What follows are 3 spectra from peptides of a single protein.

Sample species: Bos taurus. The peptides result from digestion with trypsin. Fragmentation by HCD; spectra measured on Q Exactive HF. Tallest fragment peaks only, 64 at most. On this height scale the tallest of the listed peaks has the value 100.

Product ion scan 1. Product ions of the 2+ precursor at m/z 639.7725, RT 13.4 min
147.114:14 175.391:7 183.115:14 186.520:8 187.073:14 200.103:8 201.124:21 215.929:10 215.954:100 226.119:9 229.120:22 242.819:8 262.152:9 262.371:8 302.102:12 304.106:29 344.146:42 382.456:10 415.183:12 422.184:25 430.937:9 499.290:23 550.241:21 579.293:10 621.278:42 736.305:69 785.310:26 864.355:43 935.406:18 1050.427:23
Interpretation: LDDAQDAQC[+57.0215]SR (confidence 0.99)
Annotated peaks:
262.152,y2
422.184,y3
550.241,y4
621.278,y5
736.305,y6
864.355,y7
935.406,y8
1050.427,y9
229.120,b2
344.146,b3
415.183,b4
201.124,a2
187.073,DA internal
200.103,AQ internal
302.102,DDA internal

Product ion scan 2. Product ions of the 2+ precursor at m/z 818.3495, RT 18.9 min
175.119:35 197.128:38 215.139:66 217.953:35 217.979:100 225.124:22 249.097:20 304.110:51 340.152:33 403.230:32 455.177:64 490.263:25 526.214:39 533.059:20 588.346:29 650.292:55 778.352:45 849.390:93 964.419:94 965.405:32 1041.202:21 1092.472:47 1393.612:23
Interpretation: ELDDAQDAQC[+57.0215]SRVE (confidence 0.99)
Annotated peaks:
403.230,y3
490.263,y4
650.292,y5
778.352,y6
849.390,y7
964.419,y8
1092.472,y9
225.124,b2-H2O
340.152,b3-H2O
455.177,b4-H2O
526.214,b5-H2O
215.139,a2

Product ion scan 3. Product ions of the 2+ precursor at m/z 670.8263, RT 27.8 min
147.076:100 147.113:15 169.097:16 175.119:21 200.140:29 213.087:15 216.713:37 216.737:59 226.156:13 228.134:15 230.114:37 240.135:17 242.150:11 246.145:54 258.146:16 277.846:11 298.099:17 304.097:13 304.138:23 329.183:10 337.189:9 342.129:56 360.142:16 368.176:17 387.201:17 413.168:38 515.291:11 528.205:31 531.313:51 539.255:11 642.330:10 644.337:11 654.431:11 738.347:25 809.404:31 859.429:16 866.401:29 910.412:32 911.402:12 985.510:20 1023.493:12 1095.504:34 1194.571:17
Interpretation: MVHC[+57.0215]PIQTQVQ (confidence 0.99)
Annotated peaks:
147.076,y1
246.145,y2
368.176,b3
528.205,b4
738.347,b6
866.401,b7
1095.504,b9
1194.571,b10
228.134,y2-H2O
539.255,b9-H2O 2+
329.183,TQV internal

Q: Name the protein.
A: Retinoic acid receptor responder protein 2 (RARRES2, Q29RS5).

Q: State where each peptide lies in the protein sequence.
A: MVHCPIQTQVQ (114-124), ELDDAQDAQCSRVE (126-139), LDDAQDAQCSR (127-137).

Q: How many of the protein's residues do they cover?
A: They account for 25 of the protein's 162 residues (15%).